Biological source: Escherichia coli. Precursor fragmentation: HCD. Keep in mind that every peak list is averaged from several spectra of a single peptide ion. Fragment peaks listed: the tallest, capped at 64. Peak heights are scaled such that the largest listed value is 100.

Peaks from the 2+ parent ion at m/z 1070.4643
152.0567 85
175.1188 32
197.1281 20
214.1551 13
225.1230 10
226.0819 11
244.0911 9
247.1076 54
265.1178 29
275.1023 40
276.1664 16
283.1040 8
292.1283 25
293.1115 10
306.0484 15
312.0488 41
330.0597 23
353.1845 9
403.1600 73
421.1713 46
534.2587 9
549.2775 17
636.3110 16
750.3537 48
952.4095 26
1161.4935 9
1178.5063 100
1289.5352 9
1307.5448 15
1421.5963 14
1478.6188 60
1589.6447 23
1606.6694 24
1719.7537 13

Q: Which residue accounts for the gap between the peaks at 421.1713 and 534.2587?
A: The interval measures 113.0874 and matches leucine or isoleucine (L/I), residue mass 113.0841.

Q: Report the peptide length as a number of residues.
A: It contains 18 residues.

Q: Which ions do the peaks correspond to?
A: 175.1188 = y1 | 226.0819 = int NE-H2O | 244.0911 = int NE | 265.1178 = a2 | 275.1023 = b2-H2O | 276.1664 = y2 | 292.1283 = int YQ | 293.1115 = b2 | 403.1600 = b3-H2O | 421.1713 = b3 | 534.2587 = b4 | 549.2775 = y4 | 636.3110 = y5 | 750.3537 = y6 | 952.4095 = y8 | 1178.5063 = y10 | 1289.5352 = y11-H2O | 1307.5448 = y11 | 1421.5963 = y12 | 1478.6188 = y13 | 1589.6447 = y14-NH3 | 1606.6694 = y14 | 1719.7537 = y15

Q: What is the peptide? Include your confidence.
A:
#1 EYQIQGNEPESDNSSWTR (0.99)

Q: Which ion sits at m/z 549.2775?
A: Peak m/z 549.2775 -> y4: the last 4 residues (SWTR), charge 1+.

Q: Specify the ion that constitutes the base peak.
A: m/z 1178.5063: y10, the last 10 residues (PESDNSSWTR), charge 1+.